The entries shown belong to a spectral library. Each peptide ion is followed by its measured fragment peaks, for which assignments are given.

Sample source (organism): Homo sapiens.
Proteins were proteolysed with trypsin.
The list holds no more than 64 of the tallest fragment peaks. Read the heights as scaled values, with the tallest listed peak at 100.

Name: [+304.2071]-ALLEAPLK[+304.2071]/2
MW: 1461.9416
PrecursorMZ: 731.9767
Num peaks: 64
146.84 7
146.84 4
146.85 2
178.26 5
183.15 3
191.27 2
216.69 2
222.16 2
227.56 2
230.17 25
232.18 8
291.19 2
295.20 3
300.22 3
305.21 23 whole tag
334.06 2
348.26 18 a1+
376.25 66 b1+
388.29 4
432.29 3
451.32 39 y1+
461.34 8 a2+
489.33 61 b2+
501.32 3
503.33 6
505.33 5
506.34 6
520.39 3
564.40 6 y2+
574.42 6 a3+
576.37 3
577.69 3
602.42 35 b3+
631.51 3
661.46 100 y3+
703.47 12
740.25 2
774.50 4 a5+
802.50 52 b5+
856.04 3
861.53 13 y5+
864.34 3
867.62 2
875.91 3
881.82 2
899.55 3 b6+
974.62 11 y6+
1000.03 3
1012.63 6 b7+
1050.24 2
1087.71 6 y7+
1088.71 8
1118.67 2
1158.74 3
1233.78 3
1288.81 3
1302.82 3
1303.81 10
1304.82 11
1305.82 16
1306.82 28
1307.83 34
1355.15 3
1362.43 3
Assignment confidence: firm

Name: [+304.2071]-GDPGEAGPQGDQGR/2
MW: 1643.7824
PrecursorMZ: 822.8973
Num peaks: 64
146.84 2
146.84 2
158.09 3 y1-NH3+
175.12 5 y1+
226.12 2 internal PQ
230.17 13
232.14 4 y2+
232.18 4
283.14 2 internal GPQ
284.12 2 internal PGE
305.21 5 whole tag
323.22 3
342.19 2 y3-H2O+
343.17 2 y3-NH3+
354.44 2
355.16 2 internal PGEA
360.20 33 y3+
362.23 2 b1+
382.07 2
398.17 4 internal PQGD
406.26 2
434.26 6
455.19 2
475.23 2 y4+
477.26 27 b2+
498.30 2
532.25 3 y5+
556.59 2
578.31 3
637.29 2
693.35 5
723.15 2
729.97 2
748.28 3
757.36 4 y7+
760.38 7 b5+
797.35 2 y8-NH3+
805.40 2
806.42 4
809.34 3
814.38 5 y8+
831.41 3 b6+
885.42 12 y9+
889.44 3
1012.43 3
1071.48 2 y11+
1098.95 2
1134.49 3
1150.52 4 y12-H2O+
1151.51 9 y12-NH3+
1168.53 100 y12+
1296.52 2
1412.31 2
1470.64 4
1472.63 4
1473.65 4
1484.65 3
1485.65 7
1486.65 7
1487.66 10
1488.66 12
1489.67 17
1490.67 22
1613.61 2
Assignment confidence: firm